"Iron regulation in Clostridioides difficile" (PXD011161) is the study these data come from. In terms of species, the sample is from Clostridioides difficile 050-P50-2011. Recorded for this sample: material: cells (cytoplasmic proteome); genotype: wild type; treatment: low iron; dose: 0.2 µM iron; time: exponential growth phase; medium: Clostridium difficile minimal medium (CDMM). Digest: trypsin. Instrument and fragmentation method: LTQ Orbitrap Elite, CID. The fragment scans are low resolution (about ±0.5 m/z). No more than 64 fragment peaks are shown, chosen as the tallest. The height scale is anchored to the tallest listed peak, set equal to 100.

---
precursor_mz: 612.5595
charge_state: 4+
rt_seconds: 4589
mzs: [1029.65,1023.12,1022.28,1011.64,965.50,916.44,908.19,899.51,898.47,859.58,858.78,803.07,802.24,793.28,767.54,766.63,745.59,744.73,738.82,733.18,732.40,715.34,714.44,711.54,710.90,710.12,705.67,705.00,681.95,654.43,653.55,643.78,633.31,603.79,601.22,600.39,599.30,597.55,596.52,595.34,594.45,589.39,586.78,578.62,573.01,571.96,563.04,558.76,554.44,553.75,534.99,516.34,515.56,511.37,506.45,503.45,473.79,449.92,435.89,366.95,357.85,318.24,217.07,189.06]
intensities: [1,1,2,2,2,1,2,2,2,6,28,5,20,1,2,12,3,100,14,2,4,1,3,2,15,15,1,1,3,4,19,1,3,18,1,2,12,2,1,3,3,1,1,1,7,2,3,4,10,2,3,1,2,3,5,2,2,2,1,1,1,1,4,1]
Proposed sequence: SETSNNVLALLAQTFDDKTHSR (0.99)
Modifications: none; Calculated monoisotopic mass: 2446.2088 Da; Intensity explained: 67%; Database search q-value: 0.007; Termini: one end was not made by the enzyme
Fragment matches: 653.55 is y11^2+, 710.12 is y12^2+, 766.63 is y13^2+, 511.37 is y13^3+, 802.24 is y14^2+, 858.78 is y15^2+, 1022.28 is y18^2+, 681.95 is y18^3+, 710.90 is y19^3+, 744.73 is y20^3+, 217.07 is b2, 633.31 is b6, 732.40 is b7, 714.44 is b7-H2O, 898.47 is b9-H2O, 1011.64 is b10-H2O, 563.04 is b11-H2O^2+, 738.82 is y20-H2O^3+ or y20-NH3^3+, 715.34 is b7-H2O 13C